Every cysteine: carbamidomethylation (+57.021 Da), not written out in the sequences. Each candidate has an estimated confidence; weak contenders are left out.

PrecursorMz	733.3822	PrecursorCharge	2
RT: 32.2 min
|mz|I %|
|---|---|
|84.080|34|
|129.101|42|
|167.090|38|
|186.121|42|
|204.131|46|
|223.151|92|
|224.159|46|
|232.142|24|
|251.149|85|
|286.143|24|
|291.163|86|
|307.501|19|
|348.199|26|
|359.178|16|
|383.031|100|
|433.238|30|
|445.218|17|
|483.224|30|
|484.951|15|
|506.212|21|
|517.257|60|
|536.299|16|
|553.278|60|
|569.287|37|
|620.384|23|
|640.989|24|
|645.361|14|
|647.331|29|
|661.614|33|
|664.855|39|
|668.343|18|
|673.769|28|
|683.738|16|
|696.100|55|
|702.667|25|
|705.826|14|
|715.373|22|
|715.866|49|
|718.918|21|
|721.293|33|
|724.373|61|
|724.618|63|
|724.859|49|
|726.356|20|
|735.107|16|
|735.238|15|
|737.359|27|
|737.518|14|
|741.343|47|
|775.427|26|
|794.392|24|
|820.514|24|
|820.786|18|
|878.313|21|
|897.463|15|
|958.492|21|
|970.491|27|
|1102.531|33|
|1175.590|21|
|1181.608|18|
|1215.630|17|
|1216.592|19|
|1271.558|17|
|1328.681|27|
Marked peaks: y2 +GK (204.131), y3 +S (291.163), y5 +AA (433.238), y7 +VD (647.331), y8 +F (794.392), y11 +NGH (1102.531), y12 +I (1215.630), y13 +L (1328.681), y13^2+ (664.855), b2 +HL (251.149), b9^2+ (517.257), b11 +AA (1175.590), y1-H2O (129.101), y2-H2O (186.121), y10-H2O (970.491), a2 (223.151), prec-H2O^2+ (724.373), prec-NH3^2+ (724.859), Imm-K-NH3 (84.080)
Peptide: HLINGHFVDAASGK
Confidence: 99%
Modified residues: none
Bonds covered: 8 of 13
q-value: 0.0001
Source protein: aldehyde dehydrogenase (NAD(+)) (L484_014994, W9RMT5)
Residues whose order the peaks leave open: N4-H6, V8-D9, G13-K14

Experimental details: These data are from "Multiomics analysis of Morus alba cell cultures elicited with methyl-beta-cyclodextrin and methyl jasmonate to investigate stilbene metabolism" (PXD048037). The sample was obtained from Morus alba. Lyophilized cells washed, phenol protein extraction, methanol/ammonium acetate precipitation, trypsin digestion, C18 cleanup; Agilent 1290 UHPLC with AdvanceBio Peptide mapping column, 3-40% ACN gradient, 6550 iFunnel Q-TOF, Auto MS/MS top 20, label-free. The sample: material: suspension culture cells; extract: total protein, phenol extraction, tryptic digest. For digestion, trypsin was used. Instrument: 6550 iFunnel Q-TOF LC/MS; fragmentation: CID.